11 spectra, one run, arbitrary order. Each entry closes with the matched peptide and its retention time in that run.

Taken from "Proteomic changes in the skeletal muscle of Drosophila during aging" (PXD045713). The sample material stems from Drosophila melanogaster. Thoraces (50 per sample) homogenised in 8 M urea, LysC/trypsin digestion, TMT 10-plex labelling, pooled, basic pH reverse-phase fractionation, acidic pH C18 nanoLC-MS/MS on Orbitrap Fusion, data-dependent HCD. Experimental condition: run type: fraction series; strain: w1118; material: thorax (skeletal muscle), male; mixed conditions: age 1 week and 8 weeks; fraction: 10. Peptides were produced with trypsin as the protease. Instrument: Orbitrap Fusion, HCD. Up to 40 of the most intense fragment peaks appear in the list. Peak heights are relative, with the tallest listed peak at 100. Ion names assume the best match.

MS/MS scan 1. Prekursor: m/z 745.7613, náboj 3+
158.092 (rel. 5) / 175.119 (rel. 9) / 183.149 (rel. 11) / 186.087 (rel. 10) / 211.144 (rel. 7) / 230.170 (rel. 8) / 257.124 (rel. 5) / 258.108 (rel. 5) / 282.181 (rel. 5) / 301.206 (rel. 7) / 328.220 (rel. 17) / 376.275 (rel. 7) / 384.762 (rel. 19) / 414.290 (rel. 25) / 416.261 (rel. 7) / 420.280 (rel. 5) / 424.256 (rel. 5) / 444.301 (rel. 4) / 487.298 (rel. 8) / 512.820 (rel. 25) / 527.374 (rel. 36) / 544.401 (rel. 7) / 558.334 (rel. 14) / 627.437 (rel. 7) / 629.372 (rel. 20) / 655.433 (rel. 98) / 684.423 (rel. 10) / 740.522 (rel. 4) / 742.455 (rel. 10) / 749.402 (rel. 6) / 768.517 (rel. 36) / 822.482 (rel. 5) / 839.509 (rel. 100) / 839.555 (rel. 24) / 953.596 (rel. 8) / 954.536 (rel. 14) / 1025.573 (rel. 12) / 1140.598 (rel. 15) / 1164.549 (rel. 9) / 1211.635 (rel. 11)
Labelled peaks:
839.51	y8
655.43	b4
527.37	b3
768.52	b5
414.29	b2
839.56	b6
629.37	y6
1140.60	y11
954.54	y9
558.33	y5
1025.57	y10
183.15	internal PL-CO
1211.64	y12
186.09	internal AN
742.46	y7
175.12	y1
230.17	intact tag
487.30	y4
953.60	b7
301.21	b1
627.44	a4
416.26	y3
211.14	internal PL
257.12	internal ANA
258.11	internal AAD
282.18	internal PLA
158.09	y1-NH3
424.26	internal PLAAA
822.48	y8-NH3
740.52	a5
Matches:
- (tmt)-ALLQLANAADADPLAAALQR 0.99
Recorded at 134.2 min

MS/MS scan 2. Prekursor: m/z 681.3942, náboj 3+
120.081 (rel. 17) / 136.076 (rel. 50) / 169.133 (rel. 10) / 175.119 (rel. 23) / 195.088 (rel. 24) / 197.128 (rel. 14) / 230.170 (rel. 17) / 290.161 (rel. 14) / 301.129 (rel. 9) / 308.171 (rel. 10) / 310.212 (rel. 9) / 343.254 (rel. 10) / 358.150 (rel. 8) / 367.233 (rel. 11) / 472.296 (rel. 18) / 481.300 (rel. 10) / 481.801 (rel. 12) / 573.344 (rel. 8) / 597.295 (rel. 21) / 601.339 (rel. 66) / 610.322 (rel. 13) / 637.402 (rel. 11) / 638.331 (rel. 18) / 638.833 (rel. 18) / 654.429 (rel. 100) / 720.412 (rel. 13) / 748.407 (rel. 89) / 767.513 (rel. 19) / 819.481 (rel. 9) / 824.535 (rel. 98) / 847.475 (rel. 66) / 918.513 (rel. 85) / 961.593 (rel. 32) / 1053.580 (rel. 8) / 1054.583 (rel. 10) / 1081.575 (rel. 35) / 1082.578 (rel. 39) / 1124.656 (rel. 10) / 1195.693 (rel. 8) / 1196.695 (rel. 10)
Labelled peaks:
654.43	y6
824.54	y8
748.41	b4
918.51	b6
601.34	b3
847.48	b5
136.08	Imm-Y
1082.58	b7 M+1
1081.58	b7
961.59	y9
195.09	internal HG
175.12	y1
767.51	y7
638.83	b9^2+ M+1
638.33	b9^2+
472.30	b2
120.08	Imm-F
230.17	intact tag
197.13	internal PV
720.41	a4
481.80	y9^2+ M+1
367.23	internal GLPV
637.40	y6-NH3
1054.58	a7 M+1
308.17	internal HGL
169.13	internal PV-CO
343.25	b1
481.30	y9^2+
1124.66	y10
1196.70	y11 M+1
819.48	a5
301.13	internal YH
310.21	internal LPV
1053.58	a7
1195.69	y11
573.34	a3
358.15	internal YHG
Matches:
- (tmt)-LEEFVAYHGLPVLGLR 0.99
Recorded at 125.0 min

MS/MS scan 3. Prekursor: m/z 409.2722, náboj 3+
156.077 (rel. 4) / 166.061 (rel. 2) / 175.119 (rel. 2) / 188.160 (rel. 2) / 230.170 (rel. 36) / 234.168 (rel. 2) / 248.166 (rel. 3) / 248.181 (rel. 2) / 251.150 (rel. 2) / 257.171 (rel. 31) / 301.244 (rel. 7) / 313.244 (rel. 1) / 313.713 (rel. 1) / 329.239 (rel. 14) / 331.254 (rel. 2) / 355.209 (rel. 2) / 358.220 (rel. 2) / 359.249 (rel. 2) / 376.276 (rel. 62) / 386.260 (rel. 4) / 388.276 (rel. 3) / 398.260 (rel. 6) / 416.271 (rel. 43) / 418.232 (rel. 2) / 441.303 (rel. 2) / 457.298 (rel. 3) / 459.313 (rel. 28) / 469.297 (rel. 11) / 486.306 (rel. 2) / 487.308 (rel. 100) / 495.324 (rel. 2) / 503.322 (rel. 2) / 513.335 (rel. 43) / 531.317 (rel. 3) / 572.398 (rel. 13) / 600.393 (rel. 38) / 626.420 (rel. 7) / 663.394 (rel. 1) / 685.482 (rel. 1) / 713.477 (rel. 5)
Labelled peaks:
487.31	b3
376.28	y1
513.34	y2
416.27	b2
600.39	b4
230.17	intact tag
257.17	y2^2+
459.31	a3
329.24	b1
572.40	a4
469.30	b3-H2O
301.24	a1
626.42	y3
398.26	b2-H2O
713.48	b5
388.28	a2
495.32	y2-H2O
359.25	y1-NH3
251.15	internal IH
685.48	a5
313.71	y3^2+
Matches:
- (tmt)-VSAIIHK(tmt) 0.99
Recorded at 49.8 min

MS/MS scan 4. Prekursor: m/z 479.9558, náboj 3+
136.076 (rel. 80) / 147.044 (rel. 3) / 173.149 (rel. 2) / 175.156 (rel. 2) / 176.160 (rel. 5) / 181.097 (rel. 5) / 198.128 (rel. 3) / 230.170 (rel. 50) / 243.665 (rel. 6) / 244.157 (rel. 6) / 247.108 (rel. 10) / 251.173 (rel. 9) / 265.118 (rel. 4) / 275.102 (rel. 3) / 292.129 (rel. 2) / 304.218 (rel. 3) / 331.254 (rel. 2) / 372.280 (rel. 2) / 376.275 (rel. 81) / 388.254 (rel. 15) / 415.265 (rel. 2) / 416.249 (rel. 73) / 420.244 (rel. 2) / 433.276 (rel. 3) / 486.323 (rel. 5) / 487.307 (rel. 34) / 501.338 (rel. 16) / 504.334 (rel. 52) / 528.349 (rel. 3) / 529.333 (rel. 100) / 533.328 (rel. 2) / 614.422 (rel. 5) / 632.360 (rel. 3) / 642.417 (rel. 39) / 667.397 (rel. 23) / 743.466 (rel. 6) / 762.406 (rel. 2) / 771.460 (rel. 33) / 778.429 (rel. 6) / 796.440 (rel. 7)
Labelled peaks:
529.33	b2
376.28	y1
136.08	Imm-Y
416.25	b1
504.33	y2
230.17	intact tag
642.42	b3
487.31	y2-NH3
771.46	b4
667.40	y3
501.34	a2
388.25	a1
796.44	y4
743.47	a4
778.43	y4-H2O
244.16	y2-NH3^2+
486.32	y2-H2O
614.42	a3
292.13	internal YQ
Matches:
- (tmt)-WIIEYQK(tmt) 0.99
Recorded at 86.2 min

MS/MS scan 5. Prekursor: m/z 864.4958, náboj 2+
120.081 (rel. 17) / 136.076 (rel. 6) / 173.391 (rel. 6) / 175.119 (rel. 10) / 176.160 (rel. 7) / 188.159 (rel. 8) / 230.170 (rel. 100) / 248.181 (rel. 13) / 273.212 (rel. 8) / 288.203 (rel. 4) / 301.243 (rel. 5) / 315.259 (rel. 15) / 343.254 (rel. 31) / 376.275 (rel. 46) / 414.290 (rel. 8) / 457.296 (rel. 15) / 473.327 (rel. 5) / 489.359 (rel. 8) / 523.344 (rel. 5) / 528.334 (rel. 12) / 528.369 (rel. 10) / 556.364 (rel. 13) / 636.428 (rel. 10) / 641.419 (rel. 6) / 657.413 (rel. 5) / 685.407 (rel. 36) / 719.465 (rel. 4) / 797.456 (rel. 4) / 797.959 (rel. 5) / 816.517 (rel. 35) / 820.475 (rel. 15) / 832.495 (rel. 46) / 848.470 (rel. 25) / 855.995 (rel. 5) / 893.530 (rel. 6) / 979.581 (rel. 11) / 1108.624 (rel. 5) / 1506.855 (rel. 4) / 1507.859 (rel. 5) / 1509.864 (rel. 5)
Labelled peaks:
230.17	intact tag
832.50	precursor-CH4SO^2+
376.28	y1
685.41	b4
816.52	y5-CH4SO
343.25	b1
848.47	b5
120.08	Imm-F
315.26	a1
457.30	b2
820.48	a5
556.36	b3
979.58	y6-CH4SO
636.43	y3
528.37	a3
136.08	Imm-Y
523.34	y2
1108.62	y7-CH4SO
657.41	a4
719.47	y4-CH4SO
Matches:
- (tmt)-LNVEYPM(ox)LFK(tmt) 0.99
Recorded at 110.8 min

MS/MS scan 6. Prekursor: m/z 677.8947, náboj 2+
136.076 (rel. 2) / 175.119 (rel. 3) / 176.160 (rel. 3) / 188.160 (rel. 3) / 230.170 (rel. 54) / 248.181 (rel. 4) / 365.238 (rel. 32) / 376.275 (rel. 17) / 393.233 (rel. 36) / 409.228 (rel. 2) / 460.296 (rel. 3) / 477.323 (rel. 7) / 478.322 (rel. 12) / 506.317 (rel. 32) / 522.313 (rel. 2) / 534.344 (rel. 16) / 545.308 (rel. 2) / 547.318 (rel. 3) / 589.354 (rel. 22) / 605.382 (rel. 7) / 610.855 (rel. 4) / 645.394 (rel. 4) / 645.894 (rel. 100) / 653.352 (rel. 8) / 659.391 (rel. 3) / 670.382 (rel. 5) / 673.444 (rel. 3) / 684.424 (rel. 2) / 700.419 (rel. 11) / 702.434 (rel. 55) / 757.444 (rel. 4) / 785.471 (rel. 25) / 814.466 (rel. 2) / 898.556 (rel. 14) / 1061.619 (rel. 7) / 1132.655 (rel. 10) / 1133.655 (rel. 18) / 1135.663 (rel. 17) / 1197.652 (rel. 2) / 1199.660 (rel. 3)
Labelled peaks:
645.89	precursor-CH4SO^2+
702.43	y5
230.17	intact tag
393.23	b1
506.32	b2
365.24	a1
785.47	y6-CH4SO
589.35	b3-CH4SO
376.28	y1
534.34	y3
898.56	y7-CH4SO
478.32	a2
653.35	b3
477.32	y2
605.38	y4
757.44	b5-CH4SO
460.30	y2-NH3
684.42	y5-H2O
814.47	b6-CH4SO
136.08	Imm-Y
Matches:
- (tmt)-YLM(ox)PAGTK(tmt) 0.99
Recorded at 59.3 min

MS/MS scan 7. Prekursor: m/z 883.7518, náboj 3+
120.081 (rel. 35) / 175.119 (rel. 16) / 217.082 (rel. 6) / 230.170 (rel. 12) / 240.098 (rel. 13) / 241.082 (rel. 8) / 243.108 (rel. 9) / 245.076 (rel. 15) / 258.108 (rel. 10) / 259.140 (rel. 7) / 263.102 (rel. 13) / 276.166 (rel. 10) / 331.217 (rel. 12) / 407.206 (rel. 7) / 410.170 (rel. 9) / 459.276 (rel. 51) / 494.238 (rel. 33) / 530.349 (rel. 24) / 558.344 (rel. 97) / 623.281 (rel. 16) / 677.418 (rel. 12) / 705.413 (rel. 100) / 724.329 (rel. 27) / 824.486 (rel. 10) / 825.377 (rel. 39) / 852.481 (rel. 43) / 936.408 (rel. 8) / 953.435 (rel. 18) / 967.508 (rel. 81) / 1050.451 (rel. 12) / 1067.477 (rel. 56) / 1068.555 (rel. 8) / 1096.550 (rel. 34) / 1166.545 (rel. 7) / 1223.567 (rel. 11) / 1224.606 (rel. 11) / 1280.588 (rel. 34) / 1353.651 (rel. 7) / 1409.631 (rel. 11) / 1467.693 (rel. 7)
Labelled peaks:
705.41	b4
558.34	b3
967.51	b6
459.28	b2
852.48	b5
120.08	Imm-F
1096.55	b7
530.35	a3
175.12	y1
245.08	internal DE
263.10	internal FD
240.10	internal EQ-H2O
677.42	a4
331.22	b1
230.17	intact tag
1224.61	b8
824.49	a5
276.17	y2
258.11	internal EQ
243.11	internal NQ
410.17	internal FFD
1068.56	a7
259.14	y2-NH3
1353.65	b9
1467.69	b11
217.08	internal ES
Matches:
- (tmt)-TQVFFDEQEGGVNQTTESM(ox)TR 0.99
Recorded at 67.3 min

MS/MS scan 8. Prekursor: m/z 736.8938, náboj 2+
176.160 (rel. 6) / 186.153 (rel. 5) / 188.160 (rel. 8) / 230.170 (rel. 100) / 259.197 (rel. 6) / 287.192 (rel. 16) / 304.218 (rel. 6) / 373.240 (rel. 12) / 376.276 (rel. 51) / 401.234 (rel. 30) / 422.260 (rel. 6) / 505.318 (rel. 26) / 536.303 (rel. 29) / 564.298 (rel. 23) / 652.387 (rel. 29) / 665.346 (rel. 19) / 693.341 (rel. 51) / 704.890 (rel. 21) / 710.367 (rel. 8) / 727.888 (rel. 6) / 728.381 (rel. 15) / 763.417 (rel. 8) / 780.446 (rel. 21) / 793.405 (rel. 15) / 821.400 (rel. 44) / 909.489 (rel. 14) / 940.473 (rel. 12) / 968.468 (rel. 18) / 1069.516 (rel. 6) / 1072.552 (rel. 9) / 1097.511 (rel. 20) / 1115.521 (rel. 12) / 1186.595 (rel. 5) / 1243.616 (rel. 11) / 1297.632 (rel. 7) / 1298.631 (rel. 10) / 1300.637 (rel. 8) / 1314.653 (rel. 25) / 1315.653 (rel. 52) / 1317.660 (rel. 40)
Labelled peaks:
230.17	intact tag
376.28	y1
693.34	b4
821.40	b5
401.23	b2
536.30	a3
652.39	y3
505.32	y2
564.30	b3
780.45	y4
1097.51	b7
665.35	a4
968.47	b6
287.19	b1
728.38	precursor-NH3^2+
793.41	a5
909.49	y5
940.47	a6
373.24	a2
1072.55	y6
763.42	y4-NH3
259.20	a1
1069.52	a7
727.89	precursor-H2O^2+
1186.60	y7
Matches:
- (tmt)-GNYEQFEK(tmt) 0.99
Recorded at 41.0 min

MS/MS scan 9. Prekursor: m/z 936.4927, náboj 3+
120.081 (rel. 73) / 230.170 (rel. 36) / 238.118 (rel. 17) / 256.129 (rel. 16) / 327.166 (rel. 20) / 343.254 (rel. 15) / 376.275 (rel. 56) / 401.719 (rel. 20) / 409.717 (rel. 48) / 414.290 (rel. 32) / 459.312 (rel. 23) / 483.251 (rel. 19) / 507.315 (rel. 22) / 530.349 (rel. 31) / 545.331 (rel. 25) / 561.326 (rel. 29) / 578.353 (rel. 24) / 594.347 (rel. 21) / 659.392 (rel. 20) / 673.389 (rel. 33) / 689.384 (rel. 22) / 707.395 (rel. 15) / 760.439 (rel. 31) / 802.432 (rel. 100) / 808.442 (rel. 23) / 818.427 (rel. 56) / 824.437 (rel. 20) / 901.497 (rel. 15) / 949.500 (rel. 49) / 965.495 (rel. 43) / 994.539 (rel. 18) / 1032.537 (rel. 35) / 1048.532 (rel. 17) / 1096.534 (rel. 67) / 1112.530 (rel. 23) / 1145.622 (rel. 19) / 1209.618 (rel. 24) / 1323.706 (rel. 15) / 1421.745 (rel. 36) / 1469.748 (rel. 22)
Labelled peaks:
120.08	Imm-F
376.28	y1
818.43	b5
965.50	b6
230.17	intact tag
414.29	b2
561.33	b3
578.35	y3
1112.53	b7
808.44	y5
689.38	b4
507.32	y2
1469.75	y12
327.17	internal PTGA
238.12	internal PTG-H2O
1048.53	b7-CH4SO
256.13	internal PTG
901.50	b6-CH4SO
707.40	y4
343.25	b1
Matches:
- (tmt)-LAM(ox)QEFM(ox)ILPTGATSFTEAMK(tmt) 0.85
Recorded at 139.5 min

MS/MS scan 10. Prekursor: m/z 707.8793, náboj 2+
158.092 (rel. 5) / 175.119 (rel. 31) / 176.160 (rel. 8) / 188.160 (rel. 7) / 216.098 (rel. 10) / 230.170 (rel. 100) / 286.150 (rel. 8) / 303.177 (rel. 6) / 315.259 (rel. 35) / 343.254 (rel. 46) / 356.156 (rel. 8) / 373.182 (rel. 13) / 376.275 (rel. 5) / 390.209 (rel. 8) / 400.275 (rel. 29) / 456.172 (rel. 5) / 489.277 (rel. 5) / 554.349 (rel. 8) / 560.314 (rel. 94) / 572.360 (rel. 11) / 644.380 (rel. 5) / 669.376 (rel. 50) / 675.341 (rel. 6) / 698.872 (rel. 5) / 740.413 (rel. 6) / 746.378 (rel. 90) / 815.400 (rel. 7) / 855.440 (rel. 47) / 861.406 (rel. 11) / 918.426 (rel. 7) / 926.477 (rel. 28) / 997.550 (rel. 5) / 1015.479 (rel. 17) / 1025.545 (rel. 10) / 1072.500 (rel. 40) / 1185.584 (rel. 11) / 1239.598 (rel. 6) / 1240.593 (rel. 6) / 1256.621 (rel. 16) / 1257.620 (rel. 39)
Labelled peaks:
230.17	intact tag
560.31	y5
746.38	y7
669.38	b5
855.44	b7
343.25	b1
1072.50	y11
315.26	a1
175.12	y1
400.28	b2
926.48	b8
1015.48	y10
373.18	y3-NH3
861.41	y8
1025.55	b9
216.10	internal SQ
390.21	y3
554.35	b4
286.15	y2-NH3
918.43	y9
740.41	b6
675.34	y6
303.18	y2
698.87	precursor-H2O^2+
997.55	a9
158.09	y1-NH3
489.28	y4
456.17	internal PGDAD
Matches:
- (tmt)-LGPGDADAVSQR 0.99
Recorded at 36.1 min

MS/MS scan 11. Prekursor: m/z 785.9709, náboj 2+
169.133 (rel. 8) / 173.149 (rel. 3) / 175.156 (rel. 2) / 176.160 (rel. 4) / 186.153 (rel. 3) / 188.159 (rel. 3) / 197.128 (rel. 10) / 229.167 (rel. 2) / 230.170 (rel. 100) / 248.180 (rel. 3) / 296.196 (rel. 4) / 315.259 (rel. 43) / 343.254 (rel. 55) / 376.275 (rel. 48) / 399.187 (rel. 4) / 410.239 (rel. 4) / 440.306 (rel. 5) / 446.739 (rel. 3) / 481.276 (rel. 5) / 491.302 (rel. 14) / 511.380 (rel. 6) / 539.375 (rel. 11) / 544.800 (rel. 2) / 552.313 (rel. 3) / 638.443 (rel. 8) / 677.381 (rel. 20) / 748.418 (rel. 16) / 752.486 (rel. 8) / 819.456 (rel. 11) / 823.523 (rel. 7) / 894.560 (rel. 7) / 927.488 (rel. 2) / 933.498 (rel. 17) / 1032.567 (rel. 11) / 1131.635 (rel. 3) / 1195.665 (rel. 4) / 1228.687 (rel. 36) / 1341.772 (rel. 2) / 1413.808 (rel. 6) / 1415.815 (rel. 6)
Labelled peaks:
230.17	intact tag
343.25	b1
376.28	y1
315.26	a1
1228.69	y9
677.38	y3
933.50	y6
748.42	y4
491.30	y2
539.38	b3
819.46	y5
1032.57	y7
197.13	internal PV
752.49	b5
169.13	internal PV-CO
638.44	b4
894.56	b7
823.52	b6
511.38	a3
440.31	b2
481.28	internal PVVNA
1195.67	b9
410.24	internal PVVN
296.20	internal PVV
552.31	internal PVVNAA
1131.64	y8
Matches:
- (tmt)-LPVVNAAWDK(tmt) 0.99
Recorded at 95.4 min